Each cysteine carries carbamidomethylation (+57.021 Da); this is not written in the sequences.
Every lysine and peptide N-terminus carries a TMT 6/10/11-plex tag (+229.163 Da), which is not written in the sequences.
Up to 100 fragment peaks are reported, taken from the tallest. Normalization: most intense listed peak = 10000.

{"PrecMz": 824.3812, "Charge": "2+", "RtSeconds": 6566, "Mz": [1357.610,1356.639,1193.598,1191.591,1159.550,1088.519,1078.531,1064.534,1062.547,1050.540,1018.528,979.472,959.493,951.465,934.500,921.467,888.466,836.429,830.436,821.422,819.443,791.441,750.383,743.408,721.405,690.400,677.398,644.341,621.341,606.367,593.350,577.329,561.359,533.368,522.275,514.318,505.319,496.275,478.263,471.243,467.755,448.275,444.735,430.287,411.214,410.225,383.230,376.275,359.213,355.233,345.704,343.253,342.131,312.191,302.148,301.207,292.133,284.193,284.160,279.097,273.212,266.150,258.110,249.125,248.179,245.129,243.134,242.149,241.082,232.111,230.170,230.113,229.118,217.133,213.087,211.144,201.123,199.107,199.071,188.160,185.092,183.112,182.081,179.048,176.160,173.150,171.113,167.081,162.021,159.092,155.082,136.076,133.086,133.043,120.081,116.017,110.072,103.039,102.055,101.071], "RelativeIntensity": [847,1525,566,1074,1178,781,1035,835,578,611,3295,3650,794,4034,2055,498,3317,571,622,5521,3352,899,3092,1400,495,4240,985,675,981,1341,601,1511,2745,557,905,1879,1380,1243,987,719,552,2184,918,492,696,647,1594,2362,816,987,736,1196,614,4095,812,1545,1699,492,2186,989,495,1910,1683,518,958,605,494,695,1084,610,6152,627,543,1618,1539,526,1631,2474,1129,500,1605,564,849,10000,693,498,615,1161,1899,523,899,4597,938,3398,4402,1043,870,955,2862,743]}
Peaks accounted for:
179.05: y1
292.13: y2
301.21: b1
448.28: b2
561.36: b3
690.40: b4
819.44: b5
979.47: b6
1356.64: b9
273.21: a1
533.37: a3
102.06: imm. E
120.08: imm. F
133.04: imm. C(cam)
136.08: imm. Y
230.17: intact tag
Top candidate: AFLEECVYDLC
Match probability: 0.99
PTMs: only the fixed ones
Chemical formula: C70[13C]4H111N14[15N]O23S2
Monoisotopic mass: 1646.7523 Da
Precursor mass error: -2.7 ppm
Explained intensity: 35%
Cleavages seen: 8 of 10
Protein's organism: Equus caballus
Measured neutral mass: 1646.748 Da
Peptide ends: one end was not made by the enzyme
Stretches of unproven order: V7-D9

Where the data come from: Origin (species): Equus caballus. Sample details: material: saliva; mixed conditions: acute abdominal disease and healthy horses with pooled internal standard. Enzyme used for proteolysis: trypsin. Instrument = Q Exactive Plus.